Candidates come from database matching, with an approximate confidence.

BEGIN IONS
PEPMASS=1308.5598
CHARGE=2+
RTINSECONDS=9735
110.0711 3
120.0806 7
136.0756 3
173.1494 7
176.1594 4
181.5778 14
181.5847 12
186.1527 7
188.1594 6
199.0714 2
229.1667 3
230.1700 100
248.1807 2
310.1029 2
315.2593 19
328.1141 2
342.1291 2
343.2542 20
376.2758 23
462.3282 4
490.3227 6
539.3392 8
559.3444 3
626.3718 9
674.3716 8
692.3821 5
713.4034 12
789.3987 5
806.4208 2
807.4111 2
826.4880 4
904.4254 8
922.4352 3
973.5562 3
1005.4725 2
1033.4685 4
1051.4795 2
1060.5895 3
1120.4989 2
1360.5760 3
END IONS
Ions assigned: y(1) +K[TMT6plex] 376.2758, y(2) +Y 539.3392, y(3) +S 626.3718, y(4) +S 713.4034, y(5) +L 826.4880, y(6) +F 973.5562, b(1) +[TMT6plex]-I 343.2542, b(2) +F 490.3227, b(4) +SD 692.3821, b(5) +D 807.4111, b(6) +D 922.4352, b(7) +E 1051.4795, b(3)-H2O 559.3444, b(4)-H2O 674.3716, b(5)-H2O 789.3987, b(6)-H2O 904.4254, b(7)-H2O 1033.4685, b(8)-H3PO4 1120.4989, a(1) 315.2593, a(2) 462.3282, imm. F 120.0806, imm. Y 136.0756, tag ion 230.1700
Best hit: [TMT6plex]-IFSDDDES[Phospho]EES[Phospho]FLSSYK[TMT6plex]
Conf.: 0.98
Lower-ranked matches: none
PTMs: a TMT 6/10/11-plex tag on the N-terminus, phosphorylation on S8, phosphorylation on S11 and a TMT 6/10/11-plex tag on K17
Chemical formula: C103[13C]8H166N20[15N]2O46P2
Theoretical neutral mass: 2615.1011 Da
Explained intensity: 78%
Bond coverage: 12 of 16
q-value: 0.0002
Taxon: Plasmodium falciparum
Residues the ladder does not order: S3-D4, S8-S11

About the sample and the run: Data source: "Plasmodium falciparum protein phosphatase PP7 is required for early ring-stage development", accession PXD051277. The sample was obtained from Plasmodium falciparum 3D7. The sample: strain: 3D7 DiCre PP7-HA:loxP; material: schizonts (saponin-lysed parasite pellet); medium: RPMI 1640 with Albumax II in human erythrocytes; extract: SMOAC phosphopeptide enrichment, basic reversed-phase fractionation; tmt channels: vehicle (DMSO) vs rapamycin-induced PP7 disruption, 5 each; fraction: fraction 4. Digestion: trypsin. MS/MS on Orbitrap Eclipse, fragmentation by HCD.